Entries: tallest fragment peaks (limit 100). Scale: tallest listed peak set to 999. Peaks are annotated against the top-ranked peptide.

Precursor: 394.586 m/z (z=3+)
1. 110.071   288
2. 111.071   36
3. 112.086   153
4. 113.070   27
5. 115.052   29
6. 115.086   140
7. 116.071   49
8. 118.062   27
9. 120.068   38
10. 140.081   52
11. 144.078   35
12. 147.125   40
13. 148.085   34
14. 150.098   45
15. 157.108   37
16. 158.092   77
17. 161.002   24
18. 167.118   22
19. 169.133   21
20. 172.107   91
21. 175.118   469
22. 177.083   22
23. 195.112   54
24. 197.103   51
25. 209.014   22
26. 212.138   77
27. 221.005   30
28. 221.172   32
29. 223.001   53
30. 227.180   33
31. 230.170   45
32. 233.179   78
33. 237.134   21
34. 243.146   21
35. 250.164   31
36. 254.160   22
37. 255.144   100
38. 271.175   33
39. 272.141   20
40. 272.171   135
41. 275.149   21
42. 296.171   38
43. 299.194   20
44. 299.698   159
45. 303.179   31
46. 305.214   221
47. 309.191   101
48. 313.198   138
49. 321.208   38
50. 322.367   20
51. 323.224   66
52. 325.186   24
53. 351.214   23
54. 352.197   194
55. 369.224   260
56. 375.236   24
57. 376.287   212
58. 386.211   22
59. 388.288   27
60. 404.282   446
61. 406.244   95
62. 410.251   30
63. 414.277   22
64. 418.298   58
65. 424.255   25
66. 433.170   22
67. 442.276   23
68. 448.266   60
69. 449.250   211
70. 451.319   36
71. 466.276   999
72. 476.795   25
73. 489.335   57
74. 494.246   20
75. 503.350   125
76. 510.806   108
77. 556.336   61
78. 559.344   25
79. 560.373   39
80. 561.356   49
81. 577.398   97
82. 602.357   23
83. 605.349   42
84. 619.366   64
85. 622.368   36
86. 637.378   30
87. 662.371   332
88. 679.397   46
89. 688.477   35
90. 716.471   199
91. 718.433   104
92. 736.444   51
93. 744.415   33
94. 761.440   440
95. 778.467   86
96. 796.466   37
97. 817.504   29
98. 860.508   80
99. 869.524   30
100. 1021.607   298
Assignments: 466.28 = y4 | 175.12 = y1 | 404.28 = b1 | 761.44 = y7-NH3 | 662.37 = y6-NH3 | 369.22 = y3 | 305.21 = cleaved tag | 376.29 = a1 | 449.25 = y4-NH3 | 716.47 = b4 | 352.20 = y3-NH3 | 112.09 = imm. R-NH3 | 313.20 = VGR internal | 272.17 = y2 | 503.35 = b2 | 255.14 = y2-NH3 | 778.47 = y7 | 158.09 = y1-NH3 | 448.27 = y4-H2O | 195.11 = PP internal | 679.40 = y6 | 605.35 = y5-NH3 | 560.37 = b3 | 157.11 = y1-H2O | 688.48 = a4 | 303.18 = y5-NH3^2 | 410.25 = VGRP internal | 351.21 = y3-H2O | 254.16 = y2-H2O | 167.12 = PP-CO internal
Best hit: [TMTpro]-VVGRPPPR (almost certain)
PTMs: a TMTpro tag on the N-terminus; Molecular formula: C47[13C]7H93N15[15N]2O12; Share of listed intensity explained: 59%; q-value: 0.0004; Protein match: Mannosyl-oligosaccharide glucosidase (Mogs, Q80UM7); Position in protein: 672-679; Organism: Mus musculus; Precursor neutral mass: 1180.736 Da

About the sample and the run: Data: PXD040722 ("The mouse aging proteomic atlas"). Sample source (organism): Mus musculus. Proteomic atlas of aging across eight mouse tissues (aorta, brain, heart, kidney, liver, lung, gastrocnemius muscle, abdominal skin) from male mice aged 6, 15, 24 and 30 months, with 4 biological replicates per age. Whole-tissue lysates and, for five tissues, a low-soluble protein-enriched fraction were analysed with TMT16plex labelling, so each multiplexed run combines all ages. Conditions of this sample: strain: C57BL/6J; genotype: wild type; mixed in run: ages 6, 15, 24 and 30 months. Proteins were subjected to digestion with trypsin. MS instrument: Orbitrap Fusion Lumos.